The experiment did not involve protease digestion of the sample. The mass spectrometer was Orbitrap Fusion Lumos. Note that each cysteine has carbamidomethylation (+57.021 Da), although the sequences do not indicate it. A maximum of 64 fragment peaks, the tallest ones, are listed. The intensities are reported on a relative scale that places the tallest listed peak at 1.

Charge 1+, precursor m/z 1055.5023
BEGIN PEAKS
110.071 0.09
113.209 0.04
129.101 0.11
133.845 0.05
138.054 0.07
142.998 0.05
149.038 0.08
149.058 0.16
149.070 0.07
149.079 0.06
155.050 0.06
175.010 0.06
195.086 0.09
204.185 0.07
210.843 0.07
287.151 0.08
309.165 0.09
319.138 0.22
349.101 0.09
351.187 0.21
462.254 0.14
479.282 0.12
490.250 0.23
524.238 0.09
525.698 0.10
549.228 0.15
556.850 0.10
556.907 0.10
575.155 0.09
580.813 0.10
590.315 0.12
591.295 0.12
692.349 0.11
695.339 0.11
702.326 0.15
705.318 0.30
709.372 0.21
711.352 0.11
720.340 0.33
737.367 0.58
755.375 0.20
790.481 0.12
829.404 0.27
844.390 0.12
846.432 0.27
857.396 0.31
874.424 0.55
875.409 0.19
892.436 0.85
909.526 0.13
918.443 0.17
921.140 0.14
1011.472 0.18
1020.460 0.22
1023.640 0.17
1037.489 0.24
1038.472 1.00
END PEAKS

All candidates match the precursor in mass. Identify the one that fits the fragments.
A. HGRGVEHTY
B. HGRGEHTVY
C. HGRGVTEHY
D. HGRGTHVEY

C = HGRGVTEHY. For the b and y ions, the match counts are 6 for A, 5 for B, 8 for C and 5 for D.

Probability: 0.99
Peaks accounted for:
p-NH3 1038.472
b_7 737.367
b_8 874.424
b_7-NH3 720.340
b_8-NH3 857.396
y_6 705.318
a_8 846.432
p-H2O 1037.489
b_5-NH3 490.250
y_2 319.138
a_7 709.372
b_3 351.187
y_8 918.443
y_4 549.228
b_6-H2O 590.315
y_7-NH3 844.390
b_6-NH3 591.295
H immonium 110.071
b_2 195.086